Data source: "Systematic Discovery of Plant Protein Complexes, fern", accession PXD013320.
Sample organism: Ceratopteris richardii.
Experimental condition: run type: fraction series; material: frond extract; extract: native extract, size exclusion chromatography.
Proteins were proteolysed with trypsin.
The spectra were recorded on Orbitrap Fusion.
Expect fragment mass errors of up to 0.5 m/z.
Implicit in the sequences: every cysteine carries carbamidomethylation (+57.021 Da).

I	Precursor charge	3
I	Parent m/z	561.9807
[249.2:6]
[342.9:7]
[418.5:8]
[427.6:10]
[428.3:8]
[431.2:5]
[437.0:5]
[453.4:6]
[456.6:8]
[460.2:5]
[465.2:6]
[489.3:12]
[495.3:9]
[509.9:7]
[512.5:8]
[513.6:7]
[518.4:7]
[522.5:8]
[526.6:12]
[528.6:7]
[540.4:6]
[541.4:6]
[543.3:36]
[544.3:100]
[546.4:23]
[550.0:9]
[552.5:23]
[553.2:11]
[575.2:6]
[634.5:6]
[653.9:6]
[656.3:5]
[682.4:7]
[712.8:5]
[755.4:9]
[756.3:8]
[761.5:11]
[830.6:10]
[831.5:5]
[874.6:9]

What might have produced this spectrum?
DKLPSDVVGNIQSAIK
Confidence: 99%

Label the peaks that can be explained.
[(546.4, "y5"), (830.6, "y8"), (427.6, "b8^2+"), (755.4, "b7"), (456.6, "b9^2+ or y9-H2O^2+"), (418.5, "y4"), (831.5, "y8 M+1"), (656.3, "b6")]

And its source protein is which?
Uncharacterized protein (KP509_08G030000, A0A8T2UF86), residues 612 to 627.